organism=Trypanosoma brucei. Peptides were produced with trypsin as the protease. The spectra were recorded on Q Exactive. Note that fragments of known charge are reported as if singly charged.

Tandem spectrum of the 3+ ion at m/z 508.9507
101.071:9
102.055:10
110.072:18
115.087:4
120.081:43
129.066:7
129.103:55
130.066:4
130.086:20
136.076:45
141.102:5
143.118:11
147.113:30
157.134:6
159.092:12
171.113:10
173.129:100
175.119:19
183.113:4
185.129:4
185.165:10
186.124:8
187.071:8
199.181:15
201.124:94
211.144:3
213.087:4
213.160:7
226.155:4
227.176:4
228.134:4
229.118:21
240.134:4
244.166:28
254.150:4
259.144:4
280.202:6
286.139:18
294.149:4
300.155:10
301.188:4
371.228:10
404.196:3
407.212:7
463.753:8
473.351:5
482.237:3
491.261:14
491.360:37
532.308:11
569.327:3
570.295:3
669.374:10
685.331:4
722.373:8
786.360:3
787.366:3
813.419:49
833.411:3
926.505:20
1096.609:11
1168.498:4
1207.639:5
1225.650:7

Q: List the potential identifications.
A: SLVEGLIGSHSLGQK, secure

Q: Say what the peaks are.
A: 101.071 Q immonium, 102.055 E immonium, 110.072 H immonium, 129.103 y1-H2O+, 130.086 y1-NH3+, 143.118 internal GL-CO, 147.113 y1+, 171.113 internal GL, 173.129 a2+, 183.113 b2-H2O+, 185.165 internal LV-CO, 187.071 internal EG, 199.181 internal LI-CO, 201.124 b2+, 213.160 internal LV, 227.176 internal LI, 229.118 internal VE, 286.139 internal VEG, 300.155 internal EGL, 371.228 internal LIGS, 407.212 y8++, 463.753 y9++, 532.308 y5+, 669.374 y6+, 813.419 y8+, 926.505 y9+, 1096.609 y11+, 1207.639 y12-H2O+, 1225.650 y12+

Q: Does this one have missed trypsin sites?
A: No, none.

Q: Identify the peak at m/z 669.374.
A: m/z 669.374 is assigned as y6+, that is, the last 6 residues (HSLGQK), charge 1+.

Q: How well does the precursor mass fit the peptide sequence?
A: Theory gives m/z 508.9509; the error is then -0.3 ppm.

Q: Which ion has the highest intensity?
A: m/z 173.129 is labelled a2+, which refers to the first 2 residues (SL), charge 1+, minus CO.